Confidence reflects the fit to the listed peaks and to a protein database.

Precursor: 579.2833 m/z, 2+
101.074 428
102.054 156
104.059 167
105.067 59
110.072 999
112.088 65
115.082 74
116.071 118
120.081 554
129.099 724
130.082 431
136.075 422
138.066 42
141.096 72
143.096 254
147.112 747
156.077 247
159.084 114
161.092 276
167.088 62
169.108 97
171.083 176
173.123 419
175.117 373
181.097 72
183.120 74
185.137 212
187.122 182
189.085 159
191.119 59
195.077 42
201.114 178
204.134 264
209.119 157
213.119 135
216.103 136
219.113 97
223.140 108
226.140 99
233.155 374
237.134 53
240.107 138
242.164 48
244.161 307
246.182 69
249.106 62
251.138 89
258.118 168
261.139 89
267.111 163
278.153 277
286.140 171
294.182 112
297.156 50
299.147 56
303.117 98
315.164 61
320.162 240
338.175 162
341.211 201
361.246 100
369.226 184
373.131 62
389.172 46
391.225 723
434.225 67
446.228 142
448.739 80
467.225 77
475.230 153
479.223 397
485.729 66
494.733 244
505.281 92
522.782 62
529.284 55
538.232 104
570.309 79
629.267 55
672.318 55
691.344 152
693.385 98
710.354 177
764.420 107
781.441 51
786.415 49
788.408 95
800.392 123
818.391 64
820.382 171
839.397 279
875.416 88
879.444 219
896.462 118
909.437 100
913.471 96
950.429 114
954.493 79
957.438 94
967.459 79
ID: SIHEAWTEGK
Chance of being right: 0.85
Other contenders: none
Formula: C51H76N14O17; Theoretical neutral mass: 1156.5513 Da; Explained intensity: 18%; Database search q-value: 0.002; Stretches of unproven order: S1-I2, A5-W6, T7-E8
Assigned peaks:
imm E	102.054
imm H	110.072
y1	147.112
y2	204.134
y3-18	315.164
y4	434.225
b4	467.225
y8^2	479.223
y6	691.344
y7	820.382
y8	957.438

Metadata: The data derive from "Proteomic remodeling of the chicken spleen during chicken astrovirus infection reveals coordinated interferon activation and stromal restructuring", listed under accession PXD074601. The sample originates from Gallus gallus. The sample: strain: specific-pathogen-free White Leghorn; material: spleen; time: 4 days post-infection. Proteins were cut into peptides with trypsin. Source instrument: Q Exactive.